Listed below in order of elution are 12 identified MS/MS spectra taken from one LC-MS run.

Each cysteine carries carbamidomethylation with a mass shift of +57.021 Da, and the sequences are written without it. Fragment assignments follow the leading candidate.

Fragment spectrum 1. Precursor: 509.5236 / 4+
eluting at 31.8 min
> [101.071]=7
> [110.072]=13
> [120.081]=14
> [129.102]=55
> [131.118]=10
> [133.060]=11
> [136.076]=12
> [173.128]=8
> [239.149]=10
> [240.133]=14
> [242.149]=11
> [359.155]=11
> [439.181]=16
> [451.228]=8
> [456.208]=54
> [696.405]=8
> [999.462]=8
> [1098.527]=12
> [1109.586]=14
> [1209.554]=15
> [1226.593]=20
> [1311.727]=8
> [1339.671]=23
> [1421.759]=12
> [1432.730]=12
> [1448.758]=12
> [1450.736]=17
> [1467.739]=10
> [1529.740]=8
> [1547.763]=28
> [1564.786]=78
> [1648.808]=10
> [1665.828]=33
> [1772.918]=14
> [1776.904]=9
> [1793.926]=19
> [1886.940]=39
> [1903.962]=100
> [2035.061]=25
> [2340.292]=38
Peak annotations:
101.071  Imm-Q
110.072  Imm-H
133.060  y1
136.076  Imm-Y
242.149  b2
359.155  y3
439.181  y4-NH3
456.208  y4
696.405  b6
999.462  y8
1098.527  y9
1209.554  y10-NH3
1226.593  y10
1339.671  y11
1467.739  y12
1547.763  y13-NH3
1564.786  y13
1648.808  y14-NH3
1665.828  y14
1776.904  y15-NH3
1793.926  y15
1903.962  y16-H2O
2035.061  parent
First choice: IQKTPQIQVYSRHPPEN (almost certain, 98%)
Precursor error: +0.3 ppm | Intensity explained: 64% | Protein match: Beta-2-microglobulin (B2m, P01887) | Taxon: Mus musculus | Observed mass: 2034.065 Da

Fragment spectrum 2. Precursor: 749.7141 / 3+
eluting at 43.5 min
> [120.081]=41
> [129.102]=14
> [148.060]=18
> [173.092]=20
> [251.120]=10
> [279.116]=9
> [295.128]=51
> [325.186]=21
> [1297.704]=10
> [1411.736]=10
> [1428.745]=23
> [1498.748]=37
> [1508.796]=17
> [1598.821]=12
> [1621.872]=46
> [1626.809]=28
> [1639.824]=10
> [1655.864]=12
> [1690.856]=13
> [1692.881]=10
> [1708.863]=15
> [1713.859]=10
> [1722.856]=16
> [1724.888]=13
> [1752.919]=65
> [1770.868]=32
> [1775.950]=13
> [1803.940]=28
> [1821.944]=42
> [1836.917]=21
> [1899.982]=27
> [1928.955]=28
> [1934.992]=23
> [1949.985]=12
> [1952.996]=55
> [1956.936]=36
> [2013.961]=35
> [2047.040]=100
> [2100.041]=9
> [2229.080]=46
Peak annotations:
120.081  Imm-F
148.060  y1
173.092  a2
251.120  internal MF-CO
279.116  internal MF
295.128  y2
325.186  internal PLN
1690.856  b15-H2O
1708.863  b15
1722.856  y14
1803.940  b16-H2O
1821.944  b16
1836.917  y15
1934.992  b17-H2O
1949.985  y16
1952.996  b17
2047.040  y17
First choice: EAPLNPKANREKMTQIMFE (highly likely, 90%)
Precursor error: +0.8 ppm | Intensity explained: 48% | Observed mass: 2246.120 Da

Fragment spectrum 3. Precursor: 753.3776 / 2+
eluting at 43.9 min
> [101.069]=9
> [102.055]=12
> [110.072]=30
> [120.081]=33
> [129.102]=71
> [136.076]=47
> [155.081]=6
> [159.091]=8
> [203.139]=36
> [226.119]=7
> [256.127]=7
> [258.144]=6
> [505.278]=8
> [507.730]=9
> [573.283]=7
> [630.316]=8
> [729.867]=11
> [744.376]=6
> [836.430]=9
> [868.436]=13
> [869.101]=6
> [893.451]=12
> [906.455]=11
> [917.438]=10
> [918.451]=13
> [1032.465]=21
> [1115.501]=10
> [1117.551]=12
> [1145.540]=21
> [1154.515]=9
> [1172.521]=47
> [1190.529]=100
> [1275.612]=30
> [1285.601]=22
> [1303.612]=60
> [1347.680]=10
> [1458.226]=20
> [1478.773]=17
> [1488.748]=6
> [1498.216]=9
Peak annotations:
102.055  Imm-E
136.076  Imm-Y
155.081  internal GP
203.139  y2
256.127  b3
258.144  internal SGL
744.376  parent-H2O^2
917.438  b9
1115.501  b11-H2O
1172.521  b12-H2O
1190.529  b12
1275.612  a13
1285.601  b13-H2O
1303.612  b13
1347.680  y13
First choice: TGPPGKYTDESGLLA (highly likely, 90%)
Precursor error: -0.2 ppm | Intensity explained: 52% | Protein match: Chitinase-like protein 3 (Chil3, O35744) | Taxon: Mus musculus | Observed mass: 1504.741 Da

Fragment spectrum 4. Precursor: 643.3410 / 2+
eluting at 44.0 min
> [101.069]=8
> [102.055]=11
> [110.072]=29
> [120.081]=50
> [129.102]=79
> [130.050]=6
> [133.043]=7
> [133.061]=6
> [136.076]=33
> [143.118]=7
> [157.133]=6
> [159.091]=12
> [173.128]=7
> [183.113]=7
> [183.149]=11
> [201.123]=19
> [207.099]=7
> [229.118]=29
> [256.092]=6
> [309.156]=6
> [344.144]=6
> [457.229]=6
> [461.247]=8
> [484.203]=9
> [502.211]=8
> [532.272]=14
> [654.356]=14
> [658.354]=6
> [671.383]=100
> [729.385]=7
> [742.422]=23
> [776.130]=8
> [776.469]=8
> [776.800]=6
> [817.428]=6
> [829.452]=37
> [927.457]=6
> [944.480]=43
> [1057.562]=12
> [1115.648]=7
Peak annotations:
133.061  y1
201.123  a2
229.118  b2
344.144  internal DID
457.229  b4
461.247  y4
654.356  y6-NH3
671.383  y6
742.422  y7
829.452  y8
927.457  y9-NH3
944.480  y9
1057.562  y10
First choice: LDIDSAPITARN (almost certain, 99%)
Precursor error: +0.1 ppm | Intensity explained: 45% | Protein match: Pyruvate kinase PKM (Pkm, P52480) | Taxon: Mus musculus | Observed mass: 1284.667 Da

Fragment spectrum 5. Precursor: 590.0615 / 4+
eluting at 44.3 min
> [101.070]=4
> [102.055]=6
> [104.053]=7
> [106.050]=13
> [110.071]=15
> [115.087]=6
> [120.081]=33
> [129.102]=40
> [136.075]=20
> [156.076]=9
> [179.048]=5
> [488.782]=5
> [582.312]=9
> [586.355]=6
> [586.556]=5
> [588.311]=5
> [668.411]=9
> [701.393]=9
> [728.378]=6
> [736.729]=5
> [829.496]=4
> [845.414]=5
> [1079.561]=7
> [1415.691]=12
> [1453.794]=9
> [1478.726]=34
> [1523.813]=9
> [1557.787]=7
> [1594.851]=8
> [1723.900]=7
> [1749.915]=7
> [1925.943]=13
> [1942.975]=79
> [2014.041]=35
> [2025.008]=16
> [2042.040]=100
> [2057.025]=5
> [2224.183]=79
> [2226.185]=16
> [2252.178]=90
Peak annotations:
101.070  Imm-Q
104.053  Imm-M
106.050  y1
120.081  Imm-F
136.075  Imm-Y
668.411  y6
845.414  b14^2
1453.794  y13
1478.726  b12
1925.943  b16-NH3
1942.975  b16
2014.041  a17
2025.008  b17-NH3
2042.040  b17
2224.183  a19
2226.185  y19
2252.178  b19
First choice: MFRLNNQYRPTGPNPRVPLS (highly likely, 90%)
Precursor error: -2.3 ppm | Intensity explained: 74% | Protein match: Myeloperoxidase (Mpo, P11247) | Taxon: Mus musculus | Observed mass: 2356.217 Da

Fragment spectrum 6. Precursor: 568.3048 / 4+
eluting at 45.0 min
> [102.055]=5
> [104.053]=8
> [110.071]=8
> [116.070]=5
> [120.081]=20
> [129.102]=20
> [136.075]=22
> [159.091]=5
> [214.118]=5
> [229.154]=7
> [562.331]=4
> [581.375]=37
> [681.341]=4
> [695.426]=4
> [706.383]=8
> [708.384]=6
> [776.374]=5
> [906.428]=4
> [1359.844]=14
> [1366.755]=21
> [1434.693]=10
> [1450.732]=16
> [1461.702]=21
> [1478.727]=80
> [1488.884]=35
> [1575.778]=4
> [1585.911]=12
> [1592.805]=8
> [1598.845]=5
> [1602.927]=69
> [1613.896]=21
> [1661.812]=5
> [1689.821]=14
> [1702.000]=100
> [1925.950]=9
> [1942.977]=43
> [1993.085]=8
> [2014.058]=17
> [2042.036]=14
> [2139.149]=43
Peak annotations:
104.053  Imm-M
120.081  Imm-F
136.075  Imm-Y
229.154  y2
581.375  y5
1366.755  y12
1450.732  a12
1461.702  b12-NH3
1478.727  b12
1575.778  b13
1689.821  b14
1925.950  b16-NH3
1942.977  b16
2014.058  a17
2042.036  b17
2139.149  y18
First choice: MFRLNNQYRPTGPNPRVPL (highly likely, 90%)
Precursor error: -0.1 ppm | Intensity explained: 51% | Protein match: Myeloperoxidase (Mpo, P11247) | Taxon: Mus musculus | Observed mass: 2269.190 Da

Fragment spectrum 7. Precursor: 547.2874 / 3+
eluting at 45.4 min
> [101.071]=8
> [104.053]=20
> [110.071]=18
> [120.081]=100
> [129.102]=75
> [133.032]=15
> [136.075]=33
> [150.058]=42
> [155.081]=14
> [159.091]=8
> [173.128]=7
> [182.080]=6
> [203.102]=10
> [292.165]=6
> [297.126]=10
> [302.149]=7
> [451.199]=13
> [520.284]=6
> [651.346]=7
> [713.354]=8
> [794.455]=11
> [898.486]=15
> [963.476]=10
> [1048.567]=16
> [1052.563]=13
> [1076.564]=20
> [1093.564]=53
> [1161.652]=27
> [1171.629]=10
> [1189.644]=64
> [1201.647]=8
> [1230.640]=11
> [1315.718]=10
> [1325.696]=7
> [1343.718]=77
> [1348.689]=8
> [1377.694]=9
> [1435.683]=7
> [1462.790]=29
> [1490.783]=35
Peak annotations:
104.053  Imm-M
110.071  Imm-H
120.081  Imm-F
136.075  Imm-Y
150.058  y1
155.081  internal PG
292.165  b2
297.126  y2
302.149  internal PGF
451.199  y4
963.476  b8
1048.567  a9
1076.564  b9
1161.652  a10
1171.629  b10-H2O
1189.644  b10
1315.718  a12
1325.696  b12-H2O
1343.718  b12
1348.689  y12
1462.790  a13
1490.783  b13
First choice: YKGSSFHRIIPGFM (highly likely, 90%)
Precursor error: +3.8 ppm | Intensity explained: 67% | Protein match: Peptidyl-prolyl cis-trans isomerase A (Ppia, P17742) | Taxon: Mus musculus | Observed mass: 1638.840 Da

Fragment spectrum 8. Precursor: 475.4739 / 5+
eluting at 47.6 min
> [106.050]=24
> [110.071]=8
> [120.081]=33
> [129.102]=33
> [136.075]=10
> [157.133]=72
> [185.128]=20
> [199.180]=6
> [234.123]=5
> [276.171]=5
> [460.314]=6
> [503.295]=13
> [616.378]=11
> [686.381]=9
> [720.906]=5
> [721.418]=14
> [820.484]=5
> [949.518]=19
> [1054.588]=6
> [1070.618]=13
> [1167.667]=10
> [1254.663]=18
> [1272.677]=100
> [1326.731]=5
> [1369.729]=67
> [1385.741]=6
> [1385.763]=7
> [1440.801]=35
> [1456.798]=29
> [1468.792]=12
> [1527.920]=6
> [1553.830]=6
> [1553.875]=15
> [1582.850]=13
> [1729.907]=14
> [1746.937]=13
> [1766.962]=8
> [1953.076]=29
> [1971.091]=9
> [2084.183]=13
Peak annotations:
106.050  y1
110.071  Imm-H
120.081  Imm-F
157.133  a2
185.128  b2
460.314  y4
503.295  internal NFKL
721.418  y6
820.484  y7
1456.798  b13
1553.875  b14
1766.962  b16
2084.183  y18-H2O
First choice: ALSDLHAHKLRVDPVNFKLLS (highly likely, 90%)
Precursor error: +0.1 ppm | Intensity explained: 36% | Observed mass: 2372.333 Da

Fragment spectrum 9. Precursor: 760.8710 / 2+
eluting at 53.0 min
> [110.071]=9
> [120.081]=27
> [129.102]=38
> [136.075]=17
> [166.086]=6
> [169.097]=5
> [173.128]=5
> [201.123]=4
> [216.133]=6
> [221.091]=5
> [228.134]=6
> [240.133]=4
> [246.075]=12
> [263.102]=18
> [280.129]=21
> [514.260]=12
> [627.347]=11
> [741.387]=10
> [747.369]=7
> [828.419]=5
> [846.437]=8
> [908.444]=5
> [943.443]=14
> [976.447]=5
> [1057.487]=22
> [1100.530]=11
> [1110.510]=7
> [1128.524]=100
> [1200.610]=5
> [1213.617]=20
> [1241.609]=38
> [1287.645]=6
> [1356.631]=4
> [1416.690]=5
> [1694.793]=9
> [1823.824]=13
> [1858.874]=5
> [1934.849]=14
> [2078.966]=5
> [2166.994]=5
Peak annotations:
120.081  Imm-F
166.086  y1
228.134  internal IN
263.102  y2-NH3
280.129  y2
514.260  b4
627.347  b5
741.387  b6
828.419  b7
943.443  b8
1057.487  b9
1100.530  a10
1110.510  b10-H2O
1128.524  b10
1213.617  a11
1241.609  b11
First choice: RELDINSDNAINF (almost certain, 99%)
Precursor error: +0.5 ppm | Intensity explained: 62% | Protein match: Protein S100-A8 (S100a8, P27005) | Taxon: Mus musculus | Observed mass: 1519.727 Da

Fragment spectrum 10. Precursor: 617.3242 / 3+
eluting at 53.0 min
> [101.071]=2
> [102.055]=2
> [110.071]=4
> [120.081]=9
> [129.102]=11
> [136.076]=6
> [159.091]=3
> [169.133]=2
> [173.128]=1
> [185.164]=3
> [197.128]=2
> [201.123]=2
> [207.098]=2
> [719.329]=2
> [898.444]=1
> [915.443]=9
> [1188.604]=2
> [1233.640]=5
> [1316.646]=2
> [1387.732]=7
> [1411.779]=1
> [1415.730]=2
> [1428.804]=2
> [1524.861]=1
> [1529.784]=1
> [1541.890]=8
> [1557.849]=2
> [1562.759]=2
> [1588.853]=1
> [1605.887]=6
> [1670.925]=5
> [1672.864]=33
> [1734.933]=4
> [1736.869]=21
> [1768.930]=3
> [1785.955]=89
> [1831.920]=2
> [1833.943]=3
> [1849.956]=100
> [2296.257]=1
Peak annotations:
101.071  Imm-Q
102.055  Imm-E
120.081  Imm-F
1188.604  b9
1316.646  b10
1387.732  a11
1415.730  b11
1428.804  y11-CH4SO
1541.890  y12-CH4SO
1562.759  b12
1588.853  y12-NH3
1605.887  y12
1670.925  y13-CH4SO
1734.933  y13
1849.956  parent
First choice: DEIRERLFEQVM(+15.99)RI (highly likely, 90%)
Precursor error: -0.5 ppm | Intensity explained: 42% | Protein match: Myeloperoxidase (Mpo, P11247) | Taxon: Mus musculus | Observed mass: 1848.951 Da

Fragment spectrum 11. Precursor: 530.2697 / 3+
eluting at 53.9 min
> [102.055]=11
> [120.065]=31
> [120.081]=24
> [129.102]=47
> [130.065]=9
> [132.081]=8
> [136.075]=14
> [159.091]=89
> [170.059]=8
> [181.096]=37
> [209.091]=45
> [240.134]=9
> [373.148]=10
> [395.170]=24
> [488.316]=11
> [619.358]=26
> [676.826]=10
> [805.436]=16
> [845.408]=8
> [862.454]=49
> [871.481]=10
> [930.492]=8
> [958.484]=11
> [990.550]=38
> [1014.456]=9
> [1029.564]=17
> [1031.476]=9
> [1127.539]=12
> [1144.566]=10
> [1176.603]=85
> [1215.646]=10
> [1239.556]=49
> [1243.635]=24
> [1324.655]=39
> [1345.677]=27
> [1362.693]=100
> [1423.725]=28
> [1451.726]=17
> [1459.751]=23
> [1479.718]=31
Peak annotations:
102.055  a1
120.065  y1
159.091  Imm-W
209.091  b2-H2O
373.148  internal WGE
395.170  b3-H2O
488.316  y4
619.358  y5
676.826  b11-H2O^2
805.436  y6
862.454  y7
990.550  y8
1345.677  y11-NH3
1362.693  y11
1451.726  b12-H2O
1459.751  y12
First choice: EPWGEKGWMRIVT (almost certain, 99%)
Precursor error: +0.3 ppm | Intensity explained: 51% | Protein match: Cathepsin Z (Ctsz, Q9WUU7) | Taxon: Mus musculus | Observed mass: 1587.787 Da

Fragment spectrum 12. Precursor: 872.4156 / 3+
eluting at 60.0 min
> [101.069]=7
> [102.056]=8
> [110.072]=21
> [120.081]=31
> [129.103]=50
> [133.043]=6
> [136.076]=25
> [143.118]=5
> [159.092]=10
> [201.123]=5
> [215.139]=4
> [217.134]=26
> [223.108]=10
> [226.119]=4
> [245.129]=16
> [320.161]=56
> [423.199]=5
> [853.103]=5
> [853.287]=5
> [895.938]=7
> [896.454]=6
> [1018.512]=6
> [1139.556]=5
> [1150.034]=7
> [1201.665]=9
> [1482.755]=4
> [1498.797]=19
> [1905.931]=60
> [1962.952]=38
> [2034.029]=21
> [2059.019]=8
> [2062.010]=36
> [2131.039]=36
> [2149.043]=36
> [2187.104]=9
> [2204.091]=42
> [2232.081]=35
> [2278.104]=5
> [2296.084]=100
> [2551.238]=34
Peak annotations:
102.056  Imm-E
120.081  Imm-F
136.076  Imm-Y
159.092  Imm-W
223.108  y2
245.129  a3
320.161  y3
1139.556  b20-H2O^2
1201.665  b10
1498.797  b13
1905.931  b16
1962.952  b17
2034.029  a18
2062.010  b18
2131.039  b19-H2O
2149.043  b19
2232.081  b20-CH4SO
2278.104  b20-H2O
2296.084  b20
First choice: ASNRAFVRWLPAEYEDGVSM(+15.99)PFG (highly likely, 90%)
Precursor error: -1.0 ppm | Intensity explained: 68% | Protein match: Myeloperoxidase (Mpo, P11247) | Taxon: Mus musculus | Observed mass: 2614.225 Da

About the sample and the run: organism=Mus musculus. The study asks whether raised plasma GLP-1 and PYY after bariatric surgery come from changes in gut hormone production. Peptides were profiled in stomach, intestinal regions and pancreas of mice after vertical sleeve gastrectomy or sham surgery. Sample conditions: extract: 80% acetonitrile supernatant, HLB solid phase extraction, reduced and alkylated peptides. Enzyme: none (no digestion step). Data acquired on Q Exactive.